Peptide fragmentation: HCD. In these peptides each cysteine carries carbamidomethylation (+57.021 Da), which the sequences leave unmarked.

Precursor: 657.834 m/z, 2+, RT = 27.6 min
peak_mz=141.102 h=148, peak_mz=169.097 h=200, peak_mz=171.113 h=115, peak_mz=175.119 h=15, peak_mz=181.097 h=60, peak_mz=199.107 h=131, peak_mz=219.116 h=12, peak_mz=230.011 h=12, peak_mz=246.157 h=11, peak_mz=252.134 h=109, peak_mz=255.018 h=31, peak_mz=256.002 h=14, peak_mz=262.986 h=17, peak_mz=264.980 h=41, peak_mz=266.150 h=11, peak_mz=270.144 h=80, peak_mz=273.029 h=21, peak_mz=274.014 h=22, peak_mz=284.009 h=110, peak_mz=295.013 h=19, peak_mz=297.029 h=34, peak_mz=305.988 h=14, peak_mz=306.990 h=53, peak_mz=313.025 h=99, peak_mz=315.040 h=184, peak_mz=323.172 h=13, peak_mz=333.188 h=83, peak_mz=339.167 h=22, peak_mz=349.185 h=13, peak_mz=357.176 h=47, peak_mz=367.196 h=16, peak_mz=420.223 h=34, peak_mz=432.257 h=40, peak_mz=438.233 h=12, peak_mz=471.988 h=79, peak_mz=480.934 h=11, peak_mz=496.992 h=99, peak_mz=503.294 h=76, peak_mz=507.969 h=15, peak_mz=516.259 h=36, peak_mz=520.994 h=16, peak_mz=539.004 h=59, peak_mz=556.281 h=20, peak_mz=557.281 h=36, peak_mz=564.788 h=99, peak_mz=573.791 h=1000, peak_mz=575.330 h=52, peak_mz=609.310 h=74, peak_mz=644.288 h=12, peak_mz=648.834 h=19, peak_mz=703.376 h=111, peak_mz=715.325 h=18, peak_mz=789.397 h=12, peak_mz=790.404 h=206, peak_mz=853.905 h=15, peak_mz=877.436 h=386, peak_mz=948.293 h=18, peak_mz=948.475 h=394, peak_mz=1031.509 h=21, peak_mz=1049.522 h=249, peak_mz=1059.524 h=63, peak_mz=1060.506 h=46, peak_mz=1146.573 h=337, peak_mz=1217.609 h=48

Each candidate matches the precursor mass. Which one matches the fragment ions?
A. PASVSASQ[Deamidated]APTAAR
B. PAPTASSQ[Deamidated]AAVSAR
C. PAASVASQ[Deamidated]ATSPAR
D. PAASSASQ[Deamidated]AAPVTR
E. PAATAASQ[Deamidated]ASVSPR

Selected: B, PAPTASSQ[Deamidated]AAVSAR. b and y ions with a match: 8 for A, 18 for B, 7 for C, 6 for D and 6 for E.

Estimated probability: 0.99
Marked peaks: 175.119 y1 | 246.157 y2 | 333.188 y3 | 432.257 y4 | 503.294 y5 | 703.376 y7 | 790.404 y8 | 877.436 y9 | 948.475 y10 | 1049.522 y11 | 1146.573 y12 | 573.791 y12++ | 1217.609 y13 | 609.310 y13++ | 169.097 b2 | 266.150 b3 | 367.196 b4 | 438.233 b5 | 1031.509 y11-H2O | 516.259 y11-H2O++ | 564.788 y12-H2O++ | 349.185 b4-H2O | 420.223 b5-H2O | 141.102 a2 | 648.834 p-H2O++ | 171.113 internal AV | 181.097 internal PT-H2O | 199.107 internal PT | 252.134 internal APT-H2O | 270.144 internal APT | 357.176 internal PTAS